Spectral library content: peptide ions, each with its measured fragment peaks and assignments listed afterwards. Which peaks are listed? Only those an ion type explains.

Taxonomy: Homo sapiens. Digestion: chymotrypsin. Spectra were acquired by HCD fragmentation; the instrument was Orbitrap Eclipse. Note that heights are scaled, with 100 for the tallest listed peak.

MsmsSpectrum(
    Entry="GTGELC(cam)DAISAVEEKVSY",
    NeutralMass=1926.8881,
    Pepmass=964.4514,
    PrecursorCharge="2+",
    ions=[(136.075, 39, "imm(Y)"), (159.076, 50, "b2+"), (198.087, 62, "b3-H2O+"), (240.134, 99, "internal SAV-H2O"), (258.145, 67, "internal SAV"), (269.113, 45, "y2+"), (288.120, 37, "internal TGE"), (300.155, 78, "internal GEL"), (327.130, 50, "b4-H2O+"), (347.103, 80, "internal C(cam)DA"), (357.214, 36, "internal EKV"), (358.163, 38, "internal VEE"), (369.179, 46, "internal EEK-H2O"), (387.188, 86, "internal EEK"), (389.147, 50, "internal LC(cam)D"), (440.214, 68, "b5-H2O+"), (458.227, 63, "b5+"), (460.188, 90, "internal GELC(cam)"), (486.256, 100, "internal VEEK"), (496.276, 86, "y4+"), (600.246, 55, "b6-H2O+"), (618.262, 44, "b6+"), (625.323, 56, "y5+"), (754.361, 75, "y6+"), (786.312, 66, "b8-H2O+"), (804.322, 42, "b8+"), (853.434, 40, "y7+"), (924.466, 39, "y8+"), (1011.497, 96, "y9+"), (1124.582, 40, "y10+"), (1195.628, 39, "y11+"), (1470.679, 51, "y13+")]
)
P(correct): 99%

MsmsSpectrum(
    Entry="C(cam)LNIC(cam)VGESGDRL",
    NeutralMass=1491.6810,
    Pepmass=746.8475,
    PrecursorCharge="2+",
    ions=[(133.043, 14, "a1+"), (200.139, 8, "internal LN-CO"), (228.134, 6, "internal LN"), (246.127, 66, "a2+"), (274.122, 36, "b2+"), (288.203, 12, "y2+"), (371.137, 5, "b3-NH3+"), (388.165, 57, "b3+"), (460.252, 6, "y4+"), (473.254, 7, "a4+"), (501.250, 15, "b4+"), (547.284, 16, "y5+"), (676.324, 5, "y6+"), (733.348, 55, "y7+"), (832.415, 36, "y8+"), (974.438, 5, "y9-H2O+"), (975.424, 5, "y9-NH3+"), (992.446, 100, "y9+"), (1105.529, 33, "y10+"), (1202.550, 7, "y11-NH3+"), (1219.572, 65, "y11+")]
)
P(correct): 99%